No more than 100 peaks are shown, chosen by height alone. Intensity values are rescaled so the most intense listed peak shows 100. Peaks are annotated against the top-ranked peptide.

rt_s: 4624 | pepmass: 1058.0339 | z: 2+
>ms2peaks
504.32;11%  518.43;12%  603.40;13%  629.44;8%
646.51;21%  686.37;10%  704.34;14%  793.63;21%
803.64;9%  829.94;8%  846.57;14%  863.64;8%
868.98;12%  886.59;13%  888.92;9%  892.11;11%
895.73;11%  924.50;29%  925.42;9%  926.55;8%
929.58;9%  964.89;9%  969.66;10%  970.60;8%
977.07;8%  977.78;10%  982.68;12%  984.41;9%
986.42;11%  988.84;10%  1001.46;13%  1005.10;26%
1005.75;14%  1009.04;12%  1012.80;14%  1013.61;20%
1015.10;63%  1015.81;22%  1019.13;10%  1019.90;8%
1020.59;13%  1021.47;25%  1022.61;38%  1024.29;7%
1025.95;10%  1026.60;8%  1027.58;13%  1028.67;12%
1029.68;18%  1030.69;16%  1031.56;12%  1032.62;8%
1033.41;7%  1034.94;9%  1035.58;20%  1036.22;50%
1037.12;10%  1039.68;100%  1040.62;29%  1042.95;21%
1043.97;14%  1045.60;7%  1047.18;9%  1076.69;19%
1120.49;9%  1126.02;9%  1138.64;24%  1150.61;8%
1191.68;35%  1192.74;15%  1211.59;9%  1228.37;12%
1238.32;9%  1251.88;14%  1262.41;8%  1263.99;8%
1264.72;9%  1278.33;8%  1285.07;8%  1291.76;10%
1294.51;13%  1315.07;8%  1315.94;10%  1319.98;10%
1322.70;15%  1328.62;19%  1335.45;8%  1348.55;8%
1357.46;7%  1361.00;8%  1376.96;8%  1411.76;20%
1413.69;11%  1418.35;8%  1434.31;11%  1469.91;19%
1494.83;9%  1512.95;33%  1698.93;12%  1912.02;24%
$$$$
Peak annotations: y_5 (518.43) | y_6 +Q (646.51) | y_7 +F (793.63) | y_8 +M (924.50) | y_9 +D (1039.68) | y_10 +V (1138.64) | y_11 +L (1251.88) | y_12 +C(cam) (1411.76) | y_13 +T (1512.95) | b_4 (504.32) | b_5 +V (603.40) | b_9 (1076.69) | b_10 +D (1191.68) | b_11 +M (1322.70) | b_12 +F (1469.91) | b_14 +QT (1698.93) | b_16 +NV (1912.02) | y_6-17 (629.44) | y_9-17 (1022.61) | y_13-18 (1494.83) | b_7-18 (846.57) | y_8 13C (925.42) | y_9 13C (1040.62) | b_10 13C (1192.74)
Best candidate: (cam)-VSLFVTC(cam)LVDMFQTNVGK
Probability: 70%
Observed mass: 2114.053 Da

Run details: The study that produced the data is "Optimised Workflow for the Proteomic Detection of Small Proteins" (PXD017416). Species of origin: Bacillus subtilis subsp. subtilis str. 168. Conditions of this sample: strain: 168 trp+; material: cells (intracellular proteins); extract: Lys-C digest; method: LTQ Orbitrap Elite, CID. The fragments were produced by CID. Fragment m/z values are accurate only to about 0.5.